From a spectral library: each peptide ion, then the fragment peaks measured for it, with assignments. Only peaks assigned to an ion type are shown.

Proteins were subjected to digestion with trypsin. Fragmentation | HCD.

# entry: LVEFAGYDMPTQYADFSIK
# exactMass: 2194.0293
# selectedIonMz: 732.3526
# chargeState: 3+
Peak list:
	171.113(20) [internal PT-CO]
	173.129(29) [internal SI-CO]
	185.165(100) [a2]
	199.108(25) [internal PT]
	201.124(34) [internal SI]
	213.160(69) [b2]
	279.098(19) [internal YD]
	327.166(23) [internal PTQ]
	336.119(45) [internal GYD]
	342.203(42) [b3]
	347.229(25) [y3]
	350.135(25) [internal YAD]
	407.157(24) [internal AGYD]
	494.300(49) [y4]
	585.302(18) [y10++]
	609.329(28) [y5]
	680.363(60) [y6]
	843.426(77) [y7]
	895.414(25) [b8]
	954.460(28) [y8-NH3]
	971.486(34) [y8]
	1072.531(39) [y9]
	1151.579(32) [y10-H2O]
	1169.587(59) [y10]
ID confidence: very high

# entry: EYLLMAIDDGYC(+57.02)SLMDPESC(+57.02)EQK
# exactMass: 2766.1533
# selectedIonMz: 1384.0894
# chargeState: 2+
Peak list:
	258.145(5) [y2-NH3]
	265.118(10) [a2]
	275.102(5) [b2-H2O]
	293.113(25) [b2]
	316.171(5) [internal LMA]
	388.187(12) [b3-H2O]
	406.197(31) [b3]
	501.271(10) [b4-H2O]
	519.283(6) [b4]
	564.245(8) [y4]
	650.320(5) [b5]
	651.278(13) [y5]
	703.348(8) [b6-H2O]
	721.360(10) [b6]
	877.374(100) [y7]
	992.391(26) [y8]
	1123.440(8) [y9]
	1124.436(10) [y9 M+1]
	1323.553(10) [y11]
	1483.592(12) [y12]
	1818.698(7) [y15]
ID confidence: very high

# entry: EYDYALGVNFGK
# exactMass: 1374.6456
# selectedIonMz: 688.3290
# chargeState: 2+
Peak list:
	102.055(8) [a1]
	120.081(40) [imm(F)]
	129.102(19) [y1-H2O]
	130.086(8) [y1-NH3]
	136.076(100) [imm(Y)]
	147.113(19) [y1]
	157.097(8) [internal GV]
	185.128(9) [internal AL]
	204.135(12) [y2]
	251.105(9) [internal YD-CO]
	265.118(29) [a2]
	275.103(22) [b2-H2O]
	279.097(7) [internal YD]
	351.204(15) [y3]
	390.129(16) [b3-H2O]
	465.247(16) [y4]
	621.335(26) [y6]
	734.420(22) [y7]
	805.456(16) [y8]
ID confidence: very high